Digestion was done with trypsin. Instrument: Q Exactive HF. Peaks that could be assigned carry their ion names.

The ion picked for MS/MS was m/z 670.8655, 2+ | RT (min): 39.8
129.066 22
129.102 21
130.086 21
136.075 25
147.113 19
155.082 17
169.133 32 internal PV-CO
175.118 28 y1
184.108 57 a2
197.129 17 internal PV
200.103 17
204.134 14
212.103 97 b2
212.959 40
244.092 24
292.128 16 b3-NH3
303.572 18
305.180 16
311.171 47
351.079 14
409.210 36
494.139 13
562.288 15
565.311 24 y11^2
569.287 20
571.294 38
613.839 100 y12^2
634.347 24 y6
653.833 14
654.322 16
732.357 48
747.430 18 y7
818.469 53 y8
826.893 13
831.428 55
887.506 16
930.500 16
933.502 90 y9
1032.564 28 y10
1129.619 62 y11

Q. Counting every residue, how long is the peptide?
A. The peptide is 13 residues long.

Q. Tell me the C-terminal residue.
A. Arginine, i.e. R.

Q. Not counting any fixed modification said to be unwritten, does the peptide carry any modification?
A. Yes: deamidation on N5.

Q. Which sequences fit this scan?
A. NPPVN(deam)AISTTVAR
Chance of being right: 0.99

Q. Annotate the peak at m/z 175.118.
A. At m/z 175.118 the ion is y1, which denotes the last residue (R), charge 1+.

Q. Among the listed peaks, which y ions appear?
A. y1, y6, y7, y8, y9, y10, y11 and y12.

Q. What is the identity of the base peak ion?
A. Assignment for m/z 613.839: y12^2, i.e. the last 12 residues (PPVNAISTTVAR), charge 2+.

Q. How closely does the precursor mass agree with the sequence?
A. The mass error is +5.1 ppm, as the calculated m/z is 670.8621.